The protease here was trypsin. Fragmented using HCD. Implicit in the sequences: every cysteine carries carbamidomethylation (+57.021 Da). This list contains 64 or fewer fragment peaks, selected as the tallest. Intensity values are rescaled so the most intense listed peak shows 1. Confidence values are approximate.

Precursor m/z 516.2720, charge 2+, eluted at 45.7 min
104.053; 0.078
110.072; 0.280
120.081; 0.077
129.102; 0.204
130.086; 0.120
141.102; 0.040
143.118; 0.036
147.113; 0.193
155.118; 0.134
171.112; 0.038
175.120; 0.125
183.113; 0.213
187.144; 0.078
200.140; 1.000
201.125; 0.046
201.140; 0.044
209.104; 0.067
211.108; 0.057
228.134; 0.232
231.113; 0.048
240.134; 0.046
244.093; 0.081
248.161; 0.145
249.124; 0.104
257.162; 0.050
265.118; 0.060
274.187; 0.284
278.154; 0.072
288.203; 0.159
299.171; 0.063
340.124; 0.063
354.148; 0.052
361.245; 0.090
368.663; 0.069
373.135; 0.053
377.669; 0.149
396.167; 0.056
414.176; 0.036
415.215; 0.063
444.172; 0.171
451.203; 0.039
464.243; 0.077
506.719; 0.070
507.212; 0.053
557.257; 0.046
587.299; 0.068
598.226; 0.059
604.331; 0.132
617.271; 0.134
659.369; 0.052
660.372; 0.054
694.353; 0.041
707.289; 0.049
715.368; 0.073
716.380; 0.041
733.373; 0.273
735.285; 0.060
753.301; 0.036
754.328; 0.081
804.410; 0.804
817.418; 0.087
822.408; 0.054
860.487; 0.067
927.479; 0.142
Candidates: {"NLAENEITK": "confident, 99%"}
PTMs: none; Chemical formula: C43H74N12O17; Theoretical neutral mass: 1030.5295 Da; Precursor mass error: -0.0 ppm; Bond coverage: 6 of 8; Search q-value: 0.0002; Measured neutral mass: 1030.529 Da
Peak assignments:
104.053; 0.078 = none
110.072; 0.280 = none
120.081; 0.077 = none
129.102; 0.204 = y(1)-H2O+
130.086; 0.120 = y(1)-NH3+
141.102; 0.040 = none
143.118; 0.036 = none
147.113; 0.193 = y(1)+
155.118; 0.134 = none
171.112; 0.038 = none
175.120; 0.125 = none
183.113; 0.213 = none
187.144; 0.078 = none
200.140; 1.000 = a(2)+
201.125; 0.046 = none
201.140; 0.044 = a(2)+ 13C
209.104; 0.067 = none
211.108; 0.057 = b(2)-NH3+
228.134; 0.232 = b(2)+
231.113; 0.048 = none
240.134; 0.046 = none
244.093; 0.081 = int(EN)
248.161; 0.145 = y(2)+
249.124; 0.104 = none
257.162; 0.050 = none
265.118; 0.060 = none
274.187; 0.284 = none
278.154; 0.072 = none
288.203; 0.159 = none
299.171; 0.063 = b(3)+
340.124; 0.063 = none
354.148; 0.052 = none
361.245; 0.090 = y(3)+
368.663; 0.069 = none
373.135; 0.053 = int(ENE)
377.669; 0.149 = none
396.167; 0.056 = none
414.176; 0.036 = none
415.215; 0.063 = none
444.172; 0.171 = int(AENE)
451.203; 0.039 = none
464.243; 0.077 = none
506.719; 0.070 = none
507.212; 0.053 = none
557.257; 0.046 = none
587.299; 0.068 = y(5)-NH3+
598.226; 0.059 = none
604.331; 0.132 = y(5)+
617.271; 0.134 = none
659.369; 0.052 = none
660.372; 0.054 = none
694.353; 0.041 = none
707.289; 0.049 = none
715.368; 0.073 = y(6)-H2O+
716.380; 0.041 = none
733.373; 0.273 = y(6)+
735.285; 0.060 = none
753.301; 0.036 = none
754.328; 0.081 = none
804.410; 0.804 = y(7)+
817.418; 0.087 = none
822.408; 0.054 = none
860.487; 0.067 = none
927.479; 0.142 = none